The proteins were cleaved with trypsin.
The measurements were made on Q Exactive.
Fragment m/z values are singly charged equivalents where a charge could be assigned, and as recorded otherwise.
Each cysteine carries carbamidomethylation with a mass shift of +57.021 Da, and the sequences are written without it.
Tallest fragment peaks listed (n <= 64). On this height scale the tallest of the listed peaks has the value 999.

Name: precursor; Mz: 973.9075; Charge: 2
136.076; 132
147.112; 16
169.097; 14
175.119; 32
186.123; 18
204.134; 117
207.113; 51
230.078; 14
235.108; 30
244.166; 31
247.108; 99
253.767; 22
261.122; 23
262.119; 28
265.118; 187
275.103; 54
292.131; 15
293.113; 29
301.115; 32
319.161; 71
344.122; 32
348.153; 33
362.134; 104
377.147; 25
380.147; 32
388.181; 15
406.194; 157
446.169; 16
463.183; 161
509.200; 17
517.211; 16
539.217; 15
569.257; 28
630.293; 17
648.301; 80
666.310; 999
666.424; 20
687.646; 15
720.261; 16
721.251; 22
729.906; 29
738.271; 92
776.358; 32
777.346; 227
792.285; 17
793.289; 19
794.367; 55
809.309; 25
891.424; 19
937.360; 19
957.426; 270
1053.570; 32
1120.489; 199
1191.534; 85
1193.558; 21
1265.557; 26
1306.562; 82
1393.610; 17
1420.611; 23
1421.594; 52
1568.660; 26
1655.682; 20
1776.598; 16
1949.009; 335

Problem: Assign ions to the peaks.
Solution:
  147.11 y1
  204.13 y2
  319.16 y3
  406.19 y4
  569.26 y5
  666.31 y6
  794.37 y7
  957.43 y8
  1120.49 y9
  1191.53 y10
  1306.56 y11
  1420.61 y12
  293.11 b2
  380.15 b3
  186.12 y2-H2O
  388.18 y4-H2O
  648.30 y6-H2O
  776.36 y7-H2O
  777.35 y7-NH3
  275.10 b2-H2O
  362.13 b3-H2O
  509.20 b4-H2O
  738.27 b6-H2O
  809.31 b7-H2O
  265.12 a2
  207.11 int SF-CO
  230.08 int ND
  235.11 int SF
  261.12 int PY
  262.12 int FN
  292.13 int YQ
  301.12 int NDA
  348.15 int PYS
  377.15 int FND
  463.18 int PYSD
  136.08 imm(Y)

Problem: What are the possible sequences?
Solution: EYSFNDAYYQPYSDGK, confident

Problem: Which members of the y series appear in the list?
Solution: y1, y2, y3, y4, y5, y6, y7, y8, y9, y10, y11 and y12.

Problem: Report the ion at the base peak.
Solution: You are looking at y6 at m/z 666.310, which corresponds to the last 6 residues (PYSDGK), charge 1+.

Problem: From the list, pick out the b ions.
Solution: b2 and b3.